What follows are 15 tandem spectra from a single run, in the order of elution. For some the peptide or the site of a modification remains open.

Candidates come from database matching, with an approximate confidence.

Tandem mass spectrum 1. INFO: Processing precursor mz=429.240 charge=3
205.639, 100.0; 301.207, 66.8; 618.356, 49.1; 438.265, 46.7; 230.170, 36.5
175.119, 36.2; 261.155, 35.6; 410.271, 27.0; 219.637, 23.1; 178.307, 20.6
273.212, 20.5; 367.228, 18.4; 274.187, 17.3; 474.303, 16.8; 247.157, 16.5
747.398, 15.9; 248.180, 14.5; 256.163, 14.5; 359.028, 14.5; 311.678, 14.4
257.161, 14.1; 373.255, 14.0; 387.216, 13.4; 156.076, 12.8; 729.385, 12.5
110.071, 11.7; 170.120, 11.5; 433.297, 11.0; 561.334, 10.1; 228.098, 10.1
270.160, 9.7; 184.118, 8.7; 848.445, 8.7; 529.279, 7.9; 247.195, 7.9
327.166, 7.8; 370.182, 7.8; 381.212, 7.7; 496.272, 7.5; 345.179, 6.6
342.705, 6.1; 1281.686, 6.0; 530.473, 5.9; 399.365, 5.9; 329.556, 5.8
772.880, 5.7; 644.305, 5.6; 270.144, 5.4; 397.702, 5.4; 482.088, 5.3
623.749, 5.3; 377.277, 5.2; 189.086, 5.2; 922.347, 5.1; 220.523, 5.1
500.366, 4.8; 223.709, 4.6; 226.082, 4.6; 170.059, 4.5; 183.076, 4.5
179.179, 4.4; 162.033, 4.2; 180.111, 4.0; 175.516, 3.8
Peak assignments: imm. H (110.071), y1 (175.119), ST internal (189.086), b2^2 (219.637), tag ion (230.170), y2-NH3 (257.161), b3-H2O^2 (261.155), b3^2 (270.160), a1 (273.212), y2 (274.187), b1 (301.207), GSTV internal (345.179), y3 (373.255), b6-H2O^2 (397.702), a2 (410.271), b2 (438.265), y4 (474.303), y5 (561.334), y6 (618.356), y7-H2O (729.385), y7 (747.398), y8 (848.445)
Call: [TMT6plex]-AHTEGSTVVR (confidence 0.99)

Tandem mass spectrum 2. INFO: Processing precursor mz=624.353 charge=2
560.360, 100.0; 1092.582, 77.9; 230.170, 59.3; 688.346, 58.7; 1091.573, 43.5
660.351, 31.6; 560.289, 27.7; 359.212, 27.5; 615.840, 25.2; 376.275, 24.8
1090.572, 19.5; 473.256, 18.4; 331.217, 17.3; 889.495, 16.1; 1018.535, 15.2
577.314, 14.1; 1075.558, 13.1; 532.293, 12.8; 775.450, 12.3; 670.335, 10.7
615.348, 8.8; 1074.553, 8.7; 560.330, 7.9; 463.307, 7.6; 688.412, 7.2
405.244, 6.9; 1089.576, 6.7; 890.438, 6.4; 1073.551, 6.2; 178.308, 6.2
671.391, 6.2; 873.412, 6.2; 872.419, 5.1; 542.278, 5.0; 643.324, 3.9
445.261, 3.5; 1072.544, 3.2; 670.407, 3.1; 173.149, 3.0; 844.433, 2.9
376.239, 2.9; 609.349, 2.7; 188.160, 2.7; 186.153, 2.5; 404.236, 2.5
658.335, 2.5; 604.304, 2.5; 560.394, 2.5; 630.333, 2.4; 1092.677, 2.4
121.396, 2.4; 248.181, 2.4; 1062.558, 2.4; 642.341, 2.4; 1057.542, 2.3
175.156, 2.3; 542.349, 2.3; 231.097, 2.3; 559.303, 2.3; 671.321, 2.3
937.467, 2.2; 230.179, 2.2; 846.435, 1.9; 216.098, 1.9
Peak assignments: SQ internal (216.098), tag ion (230.170), a1 (331.217), b1 (359.212), y1 (376.275), a2 (445.261), y2 (463.307), b2 (473.256), a3 (532.293), b3-H2O (542.278), y3-H2O (542.349), b3 (560.289), y3 (560.360), p-H2O^2 (615.348), p-NH3^2 (615.840), a4 (660.351), b4-H2O (670.335), y4-H2O (670.407), b4-NH3 (671.321), y4-NH3 (671.391), b4 (688.346), y4 (688.412), y5 (775.450), y6 (889.495)
Call: [TMT6plex]-ENSQPSK[TMT6plex] (confidence 0.99)

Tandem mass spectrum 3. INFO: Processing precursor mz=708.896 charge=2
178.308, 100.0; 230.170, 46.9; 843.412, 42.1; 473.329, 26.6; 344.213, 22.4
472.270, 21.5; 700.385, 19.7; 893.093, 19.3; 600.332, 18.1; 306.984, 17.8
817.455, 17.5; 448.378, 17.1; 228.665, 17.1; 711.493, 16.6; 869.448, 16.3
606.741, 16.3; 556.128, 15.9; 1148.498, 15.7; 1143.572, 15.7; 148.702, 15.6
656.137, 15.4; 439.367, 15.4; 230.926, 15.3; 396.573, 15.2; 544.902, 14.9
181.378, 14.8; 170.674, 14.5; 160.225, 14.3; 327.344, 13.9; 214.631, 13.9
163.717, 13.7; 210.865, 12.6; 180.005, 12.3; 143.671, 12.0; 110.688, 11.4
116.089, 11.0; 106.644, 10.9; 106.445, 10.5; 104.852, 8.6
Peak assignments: tag ion (230.170), b1 (344.213), b2 (472.270), y2 (473.329), b3 (600.332), p-NH3^2 (700.385), y6 (817.455), b6 (843.412)
Call: [TMT6plex]-NQQGADTPK[TMT6plex] (confidence 0.98)

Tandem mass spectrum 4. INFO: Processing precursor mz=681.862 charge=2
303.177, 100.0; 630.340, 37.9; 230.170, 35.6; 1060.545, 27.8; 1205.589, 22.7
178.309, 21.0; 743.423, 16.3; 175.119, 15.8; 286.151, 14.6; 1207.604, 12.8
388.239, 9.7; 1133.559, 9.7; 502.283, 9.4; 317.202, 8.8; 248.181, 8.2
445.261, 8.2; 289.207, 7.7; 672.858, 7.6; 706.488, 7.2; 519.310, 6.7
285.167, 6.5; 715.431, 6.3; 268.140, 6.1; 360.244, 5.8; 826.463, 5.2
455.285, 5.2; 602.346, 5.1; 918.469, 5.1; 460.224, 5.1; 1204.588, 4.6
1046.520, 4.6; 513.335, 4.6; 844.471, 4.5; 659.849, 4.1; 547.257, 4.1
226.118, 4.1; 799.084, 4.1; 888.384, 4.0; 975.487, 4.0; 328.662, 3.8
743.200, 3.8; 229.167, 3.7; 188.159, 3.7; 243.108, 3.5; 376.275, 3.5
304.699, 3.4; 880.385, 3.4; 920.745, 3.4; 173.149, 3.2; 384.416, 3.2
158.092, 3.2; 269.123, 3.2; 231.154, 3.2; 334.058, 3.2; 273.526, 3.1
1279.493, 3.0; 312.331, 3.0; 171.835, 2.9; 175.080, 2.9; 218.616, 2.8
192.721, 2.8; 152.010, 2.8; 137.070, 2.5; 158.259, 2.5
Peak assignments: y1-NH3 (158.092), y1 (175.119), tag ion (230.170), GGQ internal (243.108), y2-H2O (285.167), y2-NH3 (286.151), a1 (289.207), y2 (303.177), b1 (317.202), a2 (360.244), b2 (388.239), b3 (445.261), b4 (502.283), a5 (602.346), b5 (630.340), p-H2O^2 (672.858), a6 (715.431), b6 (743.423), b7-H2O (826.463), b7 (844.471), y8 (918.469), y9 (975.487), y10 (1046.520), b9 (1060.545)
Call: [TMT6plex]-SAGGQLTTDQR (confidence 0.99)

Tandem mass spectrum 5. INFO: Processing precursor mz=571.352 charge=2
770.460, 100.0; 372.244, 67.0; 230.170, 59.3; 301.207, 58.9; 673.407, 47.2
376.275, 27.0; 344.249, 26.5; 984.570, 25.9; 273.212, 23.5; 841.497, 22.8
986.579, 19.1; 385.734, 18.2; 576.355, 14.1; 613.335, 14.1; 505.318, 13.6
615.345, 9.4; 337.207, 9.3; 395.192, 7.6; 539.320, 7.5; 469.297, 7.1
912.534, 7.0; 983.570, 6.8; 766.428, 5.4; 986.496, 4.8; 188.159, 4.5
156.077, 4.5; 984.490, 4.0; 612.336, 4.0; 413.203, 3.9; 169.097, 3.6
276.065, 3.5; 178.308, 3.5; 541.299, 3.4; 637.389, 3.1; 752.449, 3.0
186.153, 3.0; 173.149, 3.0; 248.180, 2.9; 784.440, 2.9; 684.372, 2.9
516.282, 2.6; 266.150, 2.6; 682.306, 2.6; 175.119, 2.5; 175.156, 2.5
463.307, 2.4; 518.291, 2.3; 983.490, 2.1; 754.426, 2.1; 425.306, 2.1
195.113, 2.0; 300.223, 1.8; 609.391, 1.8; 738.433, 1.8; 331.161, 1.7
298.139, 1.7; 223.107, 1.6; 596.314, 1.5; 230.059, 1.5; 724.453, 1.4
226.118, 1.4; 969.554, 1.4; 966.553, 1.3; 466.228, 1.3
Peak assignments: AP internal (169.097), PP internal (195.113), tag ion (230.170), APP internal (266.150), a1 (273.212), PAE internal (298.139), b1 (301.207), y4^2 (337.207), a2 (344.249), b2 (372.244), y1 (376.275), y5^2 (385.734), PPAE internal (395.192), b3 (469.297), y2 (505.318), y3 (576.355), a5 (609.391), b5 (637.389), y4 (673.407), a6 (738.433), y5-H2O (752.449), b6 (766.428), y5 (770.460), y6 (841.497)
Call: [TMT6plex]-AAPPAEK[TMT6plex] (confidence 0.99)

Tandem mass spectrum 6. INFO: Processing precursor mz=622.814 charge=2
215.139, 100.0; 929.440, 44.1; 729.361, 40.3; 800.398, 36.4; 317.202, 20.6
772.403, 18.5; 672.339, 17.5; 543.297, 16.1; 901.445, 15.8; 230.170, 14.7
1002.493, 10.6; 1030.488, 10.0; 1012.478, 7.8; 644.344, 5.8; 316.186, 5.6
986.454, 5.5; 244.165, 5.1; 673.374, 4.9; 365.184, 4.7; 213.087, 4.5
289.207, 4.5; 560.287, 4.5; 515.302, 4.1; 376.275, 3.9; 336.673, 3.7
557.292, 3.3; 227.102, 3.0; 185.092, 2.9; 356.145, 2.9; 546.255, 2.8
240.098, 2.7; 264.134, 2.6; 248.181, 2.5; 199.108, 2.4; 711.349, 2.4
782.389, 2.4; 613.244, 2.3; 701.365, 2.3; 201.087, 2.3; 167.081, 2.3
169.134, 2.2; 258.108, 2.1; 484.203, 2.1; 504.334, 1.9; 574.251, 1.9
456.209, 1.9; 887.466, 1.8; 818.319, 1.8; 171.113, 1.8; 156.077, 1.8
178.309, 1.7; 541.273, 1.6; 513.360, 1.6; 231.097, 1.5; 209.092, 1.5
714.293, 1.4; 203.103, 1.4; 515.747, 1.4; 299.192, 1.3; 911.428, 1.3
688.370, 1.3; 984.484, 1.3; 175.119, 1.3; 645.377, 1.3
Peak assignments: TP-CO internal (171.113), TP internal (199.108), AE internal (201.087), ET-CO internal (203.103), PE-H2O internal (209.092), ET-H2O internal (213.087), y2 (215.139), PE internal (227.102), tag ion (230.170), ET internal (231.097), EGA-H2O internal (240.098), EGA internal (258.108), a1 (289.207), y3 (316.186), b1 (317.202), PEE internal (356.145), PEEGA internal (484.203), a3 (515.302), b3 (543.297), PEEGAE internal (613.244), a4 (644.344), b4 (672.339), a5 (701.365), b5-H2O (711.349), b5 (729.361), a6 (772.403), b6-H2O (782.389), b6 (800.398), a7 (901.445), b7-H2O (911.428), b7 (929.440), a8 (1002.493), b8-H2O (1012.478), b8 (1030.488)
Call: [TMT6plex]-SPEEGAETPV (confidence 0.99)

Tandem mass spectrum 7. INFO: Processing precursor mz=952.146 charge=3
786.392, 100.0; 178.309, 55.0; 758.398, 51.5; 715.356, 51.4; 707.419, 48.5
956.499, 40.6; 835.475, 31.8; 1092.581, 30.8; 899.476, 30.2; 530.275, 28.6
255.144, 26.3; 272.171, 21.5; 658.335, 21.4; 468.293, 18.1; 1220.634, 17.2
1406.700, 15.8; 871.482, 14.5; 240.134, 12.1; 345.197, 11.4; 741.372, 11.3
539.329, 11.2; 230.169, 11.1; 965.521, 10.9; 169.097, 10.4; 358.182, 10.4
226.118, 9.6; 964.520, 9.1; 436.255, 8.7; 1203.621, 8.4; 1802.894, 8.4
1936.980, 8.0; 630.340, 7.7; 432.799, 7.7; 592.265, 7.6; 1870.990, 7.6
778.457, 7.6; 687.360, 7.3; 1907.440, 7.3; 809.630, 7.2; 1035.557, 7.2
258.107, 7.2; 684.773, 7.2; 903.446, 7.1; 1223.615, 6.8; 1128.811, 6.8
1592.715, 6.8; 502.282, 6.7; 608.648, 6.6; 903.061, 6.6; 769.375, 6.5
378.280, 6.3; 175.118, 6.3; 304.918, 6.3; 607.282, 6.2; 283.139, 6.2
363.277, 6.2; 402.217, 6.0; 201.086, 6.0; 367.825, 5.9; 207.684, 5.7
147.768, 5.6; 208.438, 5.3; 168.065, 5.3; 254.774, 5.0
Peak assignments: AP internal (169.097), y1 (175.118), AE internal (201.086), PQ internal (226.118), tag ion (230.169), APA internal (240.134), y2-NH3 (255.144), EQ internal (258.107), y2 (272.171), GPQ internal (283.139), b1 (345.197), b2 (402.217), PAAPV internal (436.255), y4 (468.293), a3 (502.282), b3 (530.275), y5 (539.329), a4 (630.340), b4 (658.335), a5 (687.360), y7 (707.419), b5 (715.356), a6 (758.398), y8 (778.457), b6 (786.392), y9 (835.475), a7 (871.482), b7 (899.476), b8 (956.499), y10 (964.520), y10+i (965.521), y11 (1035.557), y12 (1092.581), y13 (1220.634), b11 (1223.615), y15 (1406.700)
Call: [TMT6plex]-DGQQGAIGPP[Oxidation]GPQGEQGAEGAPAAPVPR (confidence 0.70)

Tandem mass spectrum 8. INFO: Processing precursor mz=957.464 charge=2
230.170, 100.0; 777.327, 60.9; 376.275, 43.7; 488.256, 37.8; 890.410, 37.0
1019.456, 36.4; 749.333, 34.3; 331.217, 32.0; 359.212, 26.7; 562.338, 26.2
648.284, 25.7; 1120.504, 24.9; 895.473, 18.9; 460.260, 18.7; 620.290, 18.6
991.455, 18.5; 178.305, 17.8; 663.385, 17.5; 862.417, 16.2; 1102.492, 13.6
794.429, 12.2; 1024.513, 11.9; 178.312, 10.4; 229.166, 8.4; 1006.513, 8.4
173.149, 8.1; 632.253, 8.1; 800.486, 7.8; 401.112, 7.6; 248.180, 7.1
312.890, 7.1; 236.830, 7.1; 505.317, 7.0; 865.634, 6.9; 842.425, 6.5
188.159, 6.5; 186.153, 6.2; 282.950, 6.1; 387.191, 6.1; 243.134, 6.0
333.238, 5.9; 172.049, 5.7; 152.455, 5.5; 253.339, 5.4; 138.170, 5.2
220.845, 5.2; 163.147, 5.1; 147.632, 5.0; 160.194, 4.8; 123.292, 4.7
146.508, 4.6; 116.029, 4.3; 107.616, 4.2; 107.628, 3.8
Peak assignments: tag ion (230.170), EL internal (243.134), a1 (331.217), b1 (359.212), y1 (376.275), a2 (460.260), b2 (488.256), y2 (505.317), y3 (562.338), a3 (620.290), b3 (648.284), y4 (663.385), a4 (749.333), b4 (777.327), y5 (794.429), a5 (862.417), b5 (890.410), y6 (895.473), a6 (991.455), y7-H2O (1006.513), b6 (1019.456), y7 (1024.513), b7-H2O (1102.492), b7 (1120.504)
Call: [TMT6plex]-EEC[Carbamidomethyl]ELETMTGEK[TMT6plex] (confidence 0.99)

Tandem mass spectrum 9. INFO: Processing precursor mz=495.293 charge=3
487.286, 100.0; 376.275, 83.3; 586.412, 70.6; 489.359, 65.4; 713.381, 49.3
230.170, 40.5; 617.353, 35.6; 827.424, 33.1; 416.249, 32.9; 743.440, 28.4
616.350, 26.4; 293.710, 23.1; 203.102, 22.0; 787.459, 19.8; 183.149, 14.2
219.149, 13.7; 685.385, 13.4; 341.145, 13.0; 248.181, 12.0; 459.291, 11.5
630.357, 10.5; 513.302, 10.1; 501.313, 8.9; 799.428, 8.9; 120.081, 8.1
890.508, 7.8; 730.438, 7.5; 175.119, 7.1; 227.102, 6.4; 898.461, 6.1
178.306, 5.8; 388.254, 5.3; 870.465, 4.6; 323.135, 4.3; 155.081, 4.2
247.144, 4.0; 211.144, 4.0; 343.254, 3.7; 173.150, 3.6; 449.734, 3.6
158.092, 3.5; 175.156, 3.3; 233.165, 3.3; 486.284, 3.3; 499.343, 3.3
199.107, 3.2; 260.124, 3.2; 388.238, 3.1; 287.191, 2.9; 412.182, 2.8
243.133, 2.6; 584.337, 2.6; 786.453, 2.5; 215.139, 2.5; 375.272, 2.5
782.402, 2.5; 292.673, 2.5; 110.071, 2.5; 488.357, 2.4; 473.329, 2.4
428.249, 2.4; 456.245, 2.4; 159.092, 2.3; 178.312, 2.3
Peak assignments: imm. W (159.092), PL-CO internal (183.149), PE-CO internal (199.107), PL internal (211.144), PE internal (227.102), tag ion (230.170), y3^2 (293.710), PEN-H2O internal (323.135), PEN internal (341.145), y1 (376.275), a1 (388.254), APEN internal (412.182), b1 (416.249), a2 (459.291), b2 (487.286), y2 (489.359), b3 (584.337), y3 (586.412), a4 (685.385), b4 (713.381), a5 (799.428), b5 (827.424), a6 (870.465), b6 (898.461)
Call: [TMT6plex]-WAPENAPLK[TMT6plex] (confidence 0.99)

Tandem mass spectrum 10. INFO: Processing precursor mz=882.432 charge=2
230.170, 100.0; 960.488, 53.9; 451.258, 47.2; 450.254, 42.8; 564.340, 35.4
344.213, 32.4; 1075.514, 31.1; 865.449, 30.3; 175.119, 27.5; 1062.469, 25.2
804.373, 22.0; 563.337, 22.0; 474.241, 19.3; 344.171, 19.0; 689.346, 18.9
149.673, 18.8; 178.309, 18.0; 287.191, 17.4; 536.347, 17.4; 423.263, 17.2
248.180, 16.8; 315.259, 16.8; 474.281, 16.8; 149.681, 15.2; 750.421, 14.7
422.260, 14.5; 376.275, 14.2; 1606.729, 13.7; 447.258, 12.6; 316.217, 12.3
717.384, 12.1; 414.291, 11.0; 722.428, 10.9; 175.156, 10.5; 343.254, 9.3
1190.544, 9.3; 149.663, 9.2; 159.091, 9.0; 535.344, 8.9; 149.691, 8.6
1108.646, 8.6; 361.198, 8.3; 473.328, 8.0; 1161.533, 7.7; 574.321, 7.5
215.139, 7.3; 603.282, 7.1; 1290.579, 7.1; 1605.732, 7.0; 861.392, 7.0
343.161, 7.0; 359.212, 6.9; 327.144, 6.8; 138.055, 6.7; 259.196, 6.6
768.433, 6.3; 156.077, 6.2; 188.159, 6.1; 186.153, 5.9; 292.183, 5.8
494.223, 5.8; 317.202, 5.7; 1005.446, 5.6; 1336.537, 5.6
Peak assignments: imm. W (159.091), y1 (175.119), tag ion (230.170), a1 (316.217), GGVE internal (343.161), y2-NH3 (344.171), b1 (344.213), y2 (361.198), a2 (447.258), y3 (474.281), b3 (574.321), b4 (689.346), b5 (804.373), b6 (861.392), y9 (960.488), b8 (1005.446), b9 (1062.469), y10 (1075.514), b10 (1161.533), y11 (1190.544), b11 (1290.579)
Call: [TMT6plex]-NMVDDGSGGVEIWR (confidence 0.99)

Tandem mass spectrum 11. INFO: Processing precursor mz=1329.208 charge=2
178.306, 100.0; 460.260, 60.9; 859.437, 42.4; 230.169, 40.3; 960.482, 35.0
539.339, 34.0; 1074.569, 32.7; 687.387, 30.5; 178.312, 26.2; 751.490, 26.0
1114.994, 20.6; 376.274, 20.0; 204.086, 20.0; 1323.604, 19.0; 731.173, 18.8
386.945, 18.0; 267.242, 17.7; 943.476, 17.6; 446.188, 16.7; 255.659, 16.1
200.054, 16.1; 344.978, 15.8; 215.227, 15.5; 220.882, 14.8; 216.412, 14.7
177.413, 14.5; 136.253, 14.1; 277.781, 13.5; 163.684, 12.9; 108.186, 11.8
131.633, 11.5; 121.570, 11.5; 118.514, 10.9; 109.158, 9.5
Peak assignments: tag ion (230.169), y1 (376.274), b2 (460.260), y2 (539.339), b4 (687.387), y4 (751.490), b6 (859.437), b7 (960.482)
Call: [TMT6plex]-TELNGDTITNTMTLGDIVYK[TMT6plex] (confidence 0.90)

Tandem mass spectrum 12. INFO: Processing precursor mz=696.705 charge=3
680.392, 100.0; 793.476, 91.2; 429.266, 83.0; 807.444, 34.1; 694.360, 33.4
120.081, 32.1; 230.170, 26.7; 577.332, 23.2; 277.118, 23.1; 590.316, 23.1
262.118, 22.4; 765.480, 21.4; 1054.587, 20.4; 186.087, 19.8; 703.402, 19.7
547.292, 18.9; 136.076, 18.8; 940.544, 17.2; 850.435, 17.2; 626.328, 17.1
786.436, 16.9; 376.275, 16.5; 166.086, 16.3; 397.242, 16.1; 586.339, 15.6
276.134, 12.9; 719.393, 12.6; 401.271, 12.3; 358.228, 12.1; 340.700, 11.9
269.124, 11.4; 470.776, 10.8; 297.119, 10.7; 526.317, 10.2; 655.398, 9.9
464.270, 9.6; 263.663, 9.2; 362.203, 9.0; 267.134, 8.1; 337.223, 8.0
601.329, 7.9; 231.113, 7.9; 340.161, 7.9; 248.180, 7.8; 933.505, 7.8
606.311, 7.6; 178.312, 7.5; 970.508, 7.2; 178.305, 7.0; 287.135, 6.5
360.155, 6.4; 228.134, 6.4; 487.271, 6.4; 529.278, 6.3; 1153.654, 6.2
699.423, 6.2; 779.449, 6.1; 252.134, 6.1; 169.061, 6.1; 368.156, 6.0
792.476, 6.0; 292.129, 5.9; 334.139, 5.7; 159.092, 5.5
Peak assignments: imm. F (120.081), y1 (166.086), QG internal (186.087), VQ internal (228.134), tag ion (230.170), PPG internal (252.134), FN internal (262.118), TGQ-H2O internal (269.124), y2-H2O (276.134), y2-NH3 (277.118), TGQ internal (287.135), y3-NH3 (334.139), b2 (358.228), a3 (401.271), b3 (429.266), b4 (526.317), PGLFN internal (529.278), PPGLFN internal (626.328), b6 (680.392), a7 (765.480), b7 (793.476), b8 (940.544), b9 (1054.587), b10 (1153.654)
Call: [TMT6plex]-AGAPPGLFNVVQGGAATGQF (confidence 0.90)

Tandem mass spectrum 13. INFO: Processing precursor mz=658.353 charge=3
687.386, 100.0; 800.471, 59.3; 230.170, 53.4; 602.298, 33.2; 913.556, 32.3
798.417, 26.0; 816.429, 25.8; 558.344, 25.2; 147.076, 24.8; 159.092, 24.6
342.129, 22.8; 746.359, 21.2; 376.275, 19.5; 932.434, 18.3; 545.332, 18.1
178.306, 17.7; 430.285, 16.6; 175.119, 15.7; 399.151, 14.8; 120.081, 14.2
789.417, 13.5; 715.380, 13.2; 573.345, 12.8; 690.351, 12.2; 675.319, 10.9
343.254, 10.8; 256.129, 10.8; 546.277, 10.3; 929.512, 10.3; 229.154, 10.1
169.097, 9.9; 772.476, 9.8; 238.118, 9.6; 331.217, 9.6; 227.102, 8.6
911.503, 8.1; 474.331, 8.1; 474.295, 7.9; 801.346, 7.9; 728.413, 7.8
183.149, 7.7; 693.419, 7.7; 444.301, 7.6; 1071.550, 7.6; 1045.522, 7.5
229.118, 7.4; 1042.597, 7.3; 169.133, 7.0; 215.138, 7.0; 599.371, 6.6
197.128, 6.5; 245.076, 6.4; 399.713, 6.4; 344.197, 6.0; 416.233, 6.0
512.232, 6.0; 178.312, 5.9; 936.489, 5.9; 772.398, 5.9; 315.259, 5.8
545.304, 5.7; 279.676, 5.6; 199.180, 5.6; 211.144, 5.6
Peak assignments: imm. F (120.081), y1 (147.076), tag ion (230.170), PAS-H2O internal (238.118), PAS internal (256.129), b1 (331.217), PED internal (342.129), GPED internal (399.151), b2 (430.285), b3 (558.344), b4 (687.386), a5 (772.476), b5 (800.471), b6 (913.556)
Call: [TMT6plex]-TVQELLPASFGPEDLQ (confidence 0.90)

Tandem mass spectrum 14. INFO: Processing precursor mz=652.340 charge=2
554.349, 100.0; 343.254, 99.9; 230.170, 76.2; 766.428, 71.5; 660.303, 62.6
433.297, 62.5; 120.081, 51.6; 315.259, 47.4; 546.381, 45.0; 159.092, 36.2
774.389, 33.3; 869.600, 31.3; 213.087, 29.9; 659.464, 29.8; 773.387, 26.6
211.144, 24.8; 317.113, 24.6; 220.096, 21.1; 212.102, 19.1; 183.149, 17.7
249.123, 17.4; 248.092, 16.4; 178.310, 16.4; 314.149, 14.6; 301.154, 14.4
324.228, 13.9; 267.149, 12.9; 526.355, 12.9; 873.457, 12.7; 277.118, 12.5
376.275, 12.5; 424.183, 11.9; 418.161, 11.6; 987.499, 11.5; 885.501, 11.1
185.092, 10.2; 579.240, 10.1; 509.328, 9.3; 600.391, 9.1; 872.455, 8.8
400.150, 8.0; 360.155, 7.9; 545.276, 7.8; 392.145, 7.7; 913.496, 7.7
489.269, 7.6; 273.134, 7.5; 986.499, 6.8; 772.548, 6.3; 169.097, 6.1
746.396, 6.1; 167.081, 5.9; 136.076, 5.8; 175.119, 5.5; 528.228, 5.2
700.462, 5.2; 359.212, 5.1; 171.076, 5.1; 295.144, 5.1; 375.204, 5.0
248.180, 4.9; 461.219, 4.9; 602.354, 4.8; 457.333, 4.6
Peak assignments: imm. W (159.092), tag ion (230.170), b1 (359.212), b3 (545.276), b4 (660.303), b5 (773.387), b6 (872.455), b7 (986.499)
Call: [TMT6plex]-EADDIVNWL (confidence 0.75)

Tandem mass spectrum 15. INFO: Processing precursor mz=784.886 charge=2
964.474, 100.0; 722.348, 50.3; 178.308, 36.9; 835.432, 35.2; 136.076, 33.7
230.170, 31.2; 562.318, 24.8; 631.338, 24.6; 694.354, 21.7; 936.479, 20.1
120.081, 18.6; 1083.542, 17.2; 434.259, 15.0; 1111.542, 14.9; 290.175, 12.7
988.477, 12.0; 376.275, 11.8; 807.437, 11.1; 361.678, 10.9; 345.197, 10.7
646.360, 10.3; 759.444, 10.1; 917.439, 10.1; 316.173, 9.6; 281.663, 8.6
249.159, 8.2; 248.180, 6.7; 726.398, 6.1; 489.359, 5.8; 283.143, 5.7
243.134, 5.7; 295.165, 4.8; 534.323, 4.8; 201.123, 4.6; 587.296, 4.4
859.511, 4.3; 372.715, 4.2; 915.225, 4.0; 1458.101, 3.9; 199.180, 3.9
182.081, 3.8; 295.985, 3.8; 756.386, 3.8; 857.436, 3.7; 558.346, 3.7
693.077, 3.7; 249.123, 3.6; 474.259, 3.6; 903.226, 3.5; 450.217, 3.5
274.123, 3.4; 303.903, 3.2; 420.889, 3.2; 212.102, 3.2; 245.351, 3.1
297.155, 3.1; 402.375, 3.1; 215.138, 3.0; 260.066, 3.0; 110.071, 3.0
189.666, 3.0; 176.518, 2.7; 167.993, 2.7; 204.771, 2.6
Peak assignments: imm. F (120.081), imm. Y (136.076), y1 (182.081), LE-CO internal (215.138), tag ion (230.170), LE internal (243.134), C[Carbamidomethyl]L internal (274.123), y2 (295.165), b2 (434.259), a3 (534.323), b3 (562.318), a4 (694.354), b4 (722.348), a5 (807.437), b5 (835.432), a6 (936.479), b6 (964.474), a7 (1083.542), b7 (1111.542)
Call: [TMT6plex]-GFQC[Carbamidomethyl]LEFYLY (confidence 0.99)

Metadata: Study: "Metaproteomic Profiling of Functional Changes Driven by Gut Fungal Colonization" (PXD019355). Sampled organism(s): Mus musculus. Jejunal tissue lysed by bead-beating, trypsin digested, TMT 6-plex labelled, C18 nanoLC 120 min gradient, Orbitrap Fusion Lumos with MS2 and MS3 (SPS) acquisition. Digestion: trypsin. Instrument: Orbitrap Fusion Lumos, HCD.